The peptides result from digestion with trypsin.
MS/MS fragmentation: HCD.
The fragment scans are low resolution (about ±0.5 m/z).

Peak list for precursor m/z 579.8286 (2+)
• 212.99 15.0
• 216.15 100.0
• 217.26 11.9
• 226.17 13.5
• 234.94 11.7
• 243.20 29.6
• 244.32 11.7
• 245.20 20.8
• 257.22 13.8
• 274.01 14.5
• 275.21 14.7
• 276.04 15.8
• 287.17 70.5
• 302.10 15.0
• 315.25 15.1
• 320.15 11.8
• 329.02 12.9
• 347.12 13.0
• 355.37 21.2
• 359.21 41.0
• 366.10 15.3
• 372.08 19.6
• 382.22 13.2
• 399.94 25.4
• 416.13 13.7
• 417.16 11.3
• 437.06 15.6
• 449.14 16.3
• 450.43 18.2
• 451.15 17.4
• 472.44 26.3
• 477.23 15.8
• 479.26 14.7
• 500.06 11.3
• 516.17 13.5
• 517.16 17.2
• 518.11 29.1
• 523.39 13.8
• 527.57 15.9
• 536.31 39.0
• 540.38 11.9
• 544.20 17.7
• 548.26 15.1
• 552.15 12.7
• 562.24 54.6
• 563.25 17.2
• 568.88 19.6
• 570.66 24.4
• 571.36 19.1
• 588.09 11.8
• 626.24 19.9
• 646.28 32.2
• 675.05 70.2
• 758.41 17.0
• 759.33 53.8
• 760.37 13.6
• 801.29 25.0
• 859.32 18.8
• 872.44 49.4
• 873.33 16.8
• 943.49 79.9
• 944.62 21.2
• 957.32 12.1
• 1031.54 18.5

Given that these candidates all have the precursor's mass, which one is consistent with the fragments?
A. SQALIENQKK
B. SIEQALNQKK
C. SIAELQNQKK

A. A count of matched b and y ions gives 12 for A, 4 for B and 4 for C.

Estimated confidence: confident, 99%
Assigned peaks:
mz,ion
216.15,b2
943.49,y8
287.17,b3
759.33,y6
872.44,y7
536.31,y9^2+
646.28,y5
472.44,y8^2+
944.62,y8 isotope
372.08,a4
517.16,y4
873.33,y7 isotope
275.21,y2
760.37,y6 isotope
382.22,b4-H2O